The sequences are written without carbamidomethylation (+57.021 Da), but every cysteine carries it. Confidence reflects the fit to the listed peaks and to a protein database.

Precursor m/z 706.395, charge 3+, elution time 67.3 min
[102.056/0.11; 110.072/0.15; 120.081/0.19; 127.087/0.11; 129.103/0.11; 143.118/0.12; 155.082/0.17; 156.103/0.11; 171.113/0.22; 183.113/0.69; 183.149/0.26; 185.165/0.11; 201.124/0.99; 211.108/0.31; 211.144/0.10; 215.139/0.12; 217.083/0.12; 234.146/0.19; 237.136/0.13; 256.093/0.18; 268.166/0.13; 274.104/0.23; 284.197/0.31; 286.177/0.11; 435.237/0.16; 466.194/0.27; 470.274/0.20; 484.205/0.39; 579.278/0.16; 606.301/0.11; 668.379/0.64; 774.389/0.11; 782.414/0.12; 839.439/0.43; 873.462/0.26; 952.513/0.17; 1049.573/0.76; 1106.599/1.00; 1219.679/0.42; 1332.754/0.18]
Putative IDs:
1. EVGDTIAVILGPLGNPTHVSK [99%]
Modifications: none | Intensity explained: 81% | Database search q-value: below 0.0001 | Source protein: Sulfide dehydrogenase subunit beta (sudB, A0A0B7GTU7) | Protein positions: 78-98 | Neutral mass: 2116.163 Da
Marked peaks: y2 at 234.146; y4 at 470.274; y6 at 668.379; y7 at 782.414; y8 at 839.439; y9 at 952.513; y10 at 1049.573; y11 at 1106.599; y12 at 1219.679; y13 at 1332.754; y1-H2O at 129.103; b2-H2O at 211.108; b5-H2O at 484.205; a1 at 102.056; a2 at 201.124; int. GP-CO at 127.087; int. AV-CO at 143.118; int. GP at 155.082; int. AV at 171.113; int. PL-CO at 183.149; int. PL at 211.144; int. TI at 215.139; int. DT at 217.083; int. HV at 237.136; int. GDT-H2O at 256.093; int. LGP at 268.166; int. GDT at 274.104; int. IAV at 284.197; int. TIA at 286.177; int. PTHV at 435.237; immonium H at 110.072

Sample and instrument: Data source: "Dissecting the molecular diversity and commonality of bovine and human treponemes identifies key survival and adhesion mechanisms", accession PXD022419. Sample details: material: cell pellet. Protease used: trypsin. Acquired on Q Exactive.